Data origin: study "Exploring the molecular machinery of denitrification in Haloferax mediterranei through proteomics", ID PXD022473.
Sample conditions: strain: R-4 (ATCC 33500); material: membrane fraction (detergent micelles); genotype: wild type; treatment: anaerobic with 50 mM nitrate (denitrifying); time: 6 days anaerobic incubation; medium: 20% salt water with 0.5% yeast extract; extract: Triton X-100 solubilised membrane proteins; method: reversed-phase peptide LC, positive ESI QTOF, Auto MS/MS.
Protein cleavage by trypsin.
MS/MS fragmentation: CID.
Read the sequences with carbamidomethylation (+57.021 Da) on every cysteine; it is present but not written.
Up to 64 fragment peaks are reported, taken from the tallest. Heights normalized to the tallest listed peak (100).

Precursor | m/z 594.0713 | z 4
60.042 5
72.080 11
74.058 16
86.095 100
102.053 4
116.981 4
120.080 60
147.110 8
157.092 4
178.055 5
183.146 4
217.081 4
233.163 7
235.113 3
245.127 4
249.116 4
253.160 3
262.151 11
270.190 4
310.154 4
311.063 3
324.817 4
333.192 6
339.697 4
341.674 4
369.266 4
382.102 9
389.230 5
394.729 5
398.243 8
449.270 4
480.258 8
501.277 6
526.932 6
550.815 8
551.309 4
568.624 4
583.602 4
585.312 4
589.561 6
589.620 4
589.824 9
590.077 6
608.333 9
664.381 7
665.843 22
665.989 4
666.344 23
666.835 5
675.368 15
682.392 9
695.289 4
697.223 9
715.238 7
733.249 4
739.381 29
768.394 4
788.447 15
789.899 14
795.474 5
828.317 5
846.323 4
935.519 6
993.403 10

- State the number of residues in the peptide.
  Residues: 20.

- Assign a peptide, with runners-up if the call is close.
  LRVPESLTFDDVLLRPMESR
Confidence: 99%

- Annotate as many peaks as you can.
  y2 at 262.151, y8^2 at 501.277, y9^2 at 550.815, y10^2 at 608.333, y11^2 at 665.843, y12^2 at 739.381, y13^2 at 789.899, y13^3 at 526.932, b2 at 270.190, b3 at 369.266, b6 at 682.392, b7 at 795.474, b7^2 at 398.243, y2-17 at 245.127, b6-18 at 664.381, b7-18^2 at 389.230, p-18^4 at 589.561, p-17^4 at 589.824, int ES at 217.081, immonium V at 72.080, immonium L/I at 86.095, immonium F at 120.080, p-17^4 13C at 590.077, y11^2 13C at 666.344

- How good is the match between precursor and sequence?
  From the calculated m/z, 594.0703, an error of +1.6 ppm follows.

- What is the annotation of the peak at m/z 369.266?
  The ion at m/z 369.266 is b3, corresponding to the first 3 residues (LRV), charge 1+.

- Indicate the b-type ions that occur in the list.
  b2, b3, b6 and b7.

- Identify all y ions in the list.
  y2, y8, y9, y10, y11, y12 and y13.